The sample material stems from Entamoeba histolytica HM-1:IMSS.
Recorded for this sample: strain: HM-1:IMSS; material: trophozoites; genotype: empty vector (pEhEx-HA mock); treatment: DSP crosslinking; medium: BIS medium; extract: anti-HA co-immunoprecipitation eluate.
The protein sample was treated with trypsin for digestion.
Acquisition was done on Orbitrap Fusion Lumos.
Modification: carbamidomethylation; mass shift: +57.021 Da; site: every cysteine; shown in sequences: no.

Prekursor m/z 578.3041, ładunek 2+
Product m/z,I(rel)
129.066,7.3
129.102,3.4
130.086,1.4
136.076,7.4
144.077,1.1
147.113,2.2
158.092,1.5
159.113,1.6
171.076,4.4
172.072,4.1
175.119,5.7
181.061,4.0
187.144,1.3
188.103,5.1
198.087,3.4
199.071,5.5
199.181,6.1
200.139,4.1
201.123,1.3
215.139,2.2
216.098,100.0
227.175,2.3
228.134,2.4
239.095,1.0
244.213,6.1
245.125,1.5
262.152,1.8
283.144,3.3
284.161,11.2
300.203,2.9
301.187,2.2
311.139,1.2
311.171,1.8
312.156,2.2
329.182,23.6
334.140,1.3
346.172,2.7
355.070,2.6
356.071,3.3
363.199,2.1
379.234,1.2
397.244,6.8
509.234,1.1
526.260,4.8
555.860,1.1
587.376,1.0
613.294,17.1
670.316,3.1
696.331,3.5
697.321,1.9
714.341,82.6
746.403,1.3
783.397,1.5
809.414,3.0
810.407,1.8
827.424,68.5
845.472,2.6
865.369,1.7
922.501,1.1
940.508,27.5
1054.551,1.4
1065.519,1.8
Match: TNIITSYTSR [almost certain, 99%]
Molecular formula: C49H82N14O18
Calculated monoisotopic mass: 1154.5932 Da
Share of listed intensity explained: 82%
Cleavages seen: 9 of 9
Fragment annotation:
imm Y: 136.076
y(1)-17: 158.092
y(1): 175.119
IT-28 internal: 187.144
a(2): 188.103
b(2)-18: 198.087
b(2)-17: 199.071
II-28 internal: 199.181
NI-28 internal: 200.139
IT internal: 215.139
b(2): 216.098
II internal: 227.175
NI internal: 228.134
y(2)-17: 245.125
y(2): 262.152
a(3): 301.187
b(3)-18: 311.171
b(3)-17: 312.156
b(3): 329.182
y(3)-17: 346.172
y(3): 363.199
y(4)-17: 509.234
y(4): 526.260
y(5): 613.294
y(6)-18: 696.331
y(6)-17: 697.321
y(6): 714.341
y(7)-18: 809.414
y(7): 827.424
y(8)-18: 922.501
y(8): 940.508
y(9): 1054.551